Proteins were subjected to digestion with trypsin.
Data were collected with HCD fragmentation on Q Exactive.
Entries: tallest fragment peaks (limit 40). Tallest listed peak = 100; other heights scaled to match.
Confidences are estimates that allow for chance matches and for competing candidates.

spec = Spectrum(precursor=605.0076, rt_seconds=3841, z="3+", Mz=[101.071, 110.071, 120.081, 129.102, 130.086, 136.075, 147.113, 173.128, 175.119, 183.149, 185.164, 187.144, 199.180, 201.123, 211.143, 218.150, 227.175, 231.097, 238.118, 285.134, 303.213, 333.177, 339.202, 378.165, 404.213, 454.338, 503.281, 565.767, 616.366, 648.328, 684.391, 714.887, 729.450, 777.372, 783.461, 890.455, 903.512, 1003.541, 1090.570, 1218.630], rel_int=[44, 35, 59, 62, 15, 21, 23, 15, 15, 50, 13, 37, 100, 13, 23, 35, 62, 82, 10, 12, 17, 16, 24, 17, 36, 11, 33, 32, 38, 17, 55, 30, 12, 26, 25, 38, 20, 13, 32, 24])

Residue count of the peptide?
16 amino acid residues.

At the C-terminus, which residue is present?
Lysine, symbol K.

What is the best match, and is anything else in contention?
  ILGTPIQSIIETEDRK | 0.99

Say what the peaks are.
147.113 y1; 303.213 y2; 648.328 y5; 777.372 y6; 890.455 y7; 1003.541 y8; 1090.570 y9; 1218.630 y10; 714.887 y12 2+; 227.175 b2; 129.102 y1-H2O; 130.086 y1-NH3; 199.180 a2; 339.202 internal PIQ; 101.071 immonium Q

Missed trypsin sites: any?
Cleavage did not occur after R15; the total is 1.

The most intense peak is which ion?
m/z 199.180 is a2: the first 2 residues (IL), charge 1+, minus CO.